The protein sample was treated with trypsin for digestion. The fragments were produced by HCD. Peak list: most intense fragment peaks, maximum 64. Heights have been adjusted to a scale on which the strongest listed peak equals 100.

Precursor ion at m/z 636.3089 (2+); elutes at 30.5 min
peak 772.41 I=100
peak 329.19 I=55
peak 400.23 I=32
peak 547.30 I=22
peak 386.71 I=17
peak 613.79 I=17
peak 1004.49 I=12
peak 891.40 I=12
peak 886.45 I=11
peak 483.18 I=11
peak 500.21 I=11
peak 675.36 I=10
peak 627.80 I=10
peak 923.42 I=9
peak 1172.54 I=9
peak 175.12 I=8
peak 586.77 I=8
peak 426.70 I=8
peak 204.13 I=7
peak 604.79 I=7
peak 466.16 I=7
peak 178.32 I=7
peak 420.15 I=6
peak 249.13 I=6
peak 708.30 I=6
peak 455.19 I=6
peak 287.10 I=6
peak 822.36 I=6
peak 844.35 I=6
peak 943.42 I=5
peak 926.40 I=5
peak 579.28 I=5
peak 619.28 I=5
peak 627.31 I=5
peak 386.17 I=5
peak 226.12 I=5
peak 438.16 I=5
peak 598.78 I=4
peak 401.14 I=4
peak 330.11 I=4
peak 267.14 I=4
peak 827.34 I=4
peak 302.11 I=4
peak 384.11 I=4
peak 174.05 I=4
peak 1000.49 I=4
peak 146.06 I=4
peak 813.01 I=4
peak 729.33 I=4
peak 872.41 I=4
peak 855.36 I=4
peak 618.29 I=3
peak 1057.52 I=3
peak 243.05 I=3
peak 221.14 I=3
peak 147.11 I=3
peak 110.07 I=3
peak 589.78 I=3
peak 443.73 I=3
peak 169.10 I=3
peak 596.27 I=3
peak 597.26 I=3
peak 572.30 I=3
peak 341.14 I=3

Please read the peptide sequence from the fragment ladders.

The neutral mass is 1270.603 Da for the 2+ precursor at m/z 636.3089.

y ions read from the C-terminal end; the starting point is water plus a proton (19.018):
y1 175.12: +156.10 = R
y3 329.19: +154.07 = a gap consistent with G + P
y4 400.23: +71.04 = A
y5 547.30: +147.07 = F
y6 675.36: +128.06 = Q
y7 772.41: +97.05 = P
y8 886.45: +114.04 = N
y9 1000.49: +114.04 = N
y10 1057.52: +57.03 = G
y11 1172.54: +115.02 = perhaps D
Step from the final y ion to the whole peptide (MH+): 99.07 = V

b-ion series, N-terminus onward, starting at 1.007 (a proton):
b? 386.17: +385.16 = a gap, not read here
b? 500.21: +114.04 = N
b? 597.26: +97.05 = P
b? 943.42: +346.16 = a gap, not read here
What is left from the last b ion to MH+ less water: 310.18 = a gap, not read here

Reading, N- to C-terminus: V[115.02]GNNPQFA[154.07]R (unresolved stretches are given as masses).

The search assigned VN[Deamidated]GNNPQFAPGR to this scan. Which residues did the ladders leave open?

115.02: N[Deamidated], 115.027 by calculation
154.07: PG, 154.074 by calculation
The whole peptide comes to 1270.605 Da, against 1270.603 measured.

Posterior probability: 0.99
Fragment assignments: 169.10 = int. AP | 175.12 = y1 | 226.12 = int. PQ | 287.10 = int. N[Deamidated]GN | 329.19 = y3 | 386.17 = b4 | 386.71 = y7²⁺ | 400.23 = y4 | 401.14 = int. N[Deamidated]GNN | 443.73 = y8²⁺ | 483.18 = b5-NH3 | 500.21 = b5 | 547.30 = y5 | 586.77 = y11²⁺ | 597.26 = b6 | 627.31 = p-H2O²⁺ | 627.80 = p-NH3²⁺ | 675.36 = y6 | 772.41 = y7 | 855.36 = b8-NH3 | 886.45 = y8 | 926.40 = b9-NH3 | 943.42 = b9 | 1000.49 = y9 | 1057.52 = y10 | 1172.54 = y11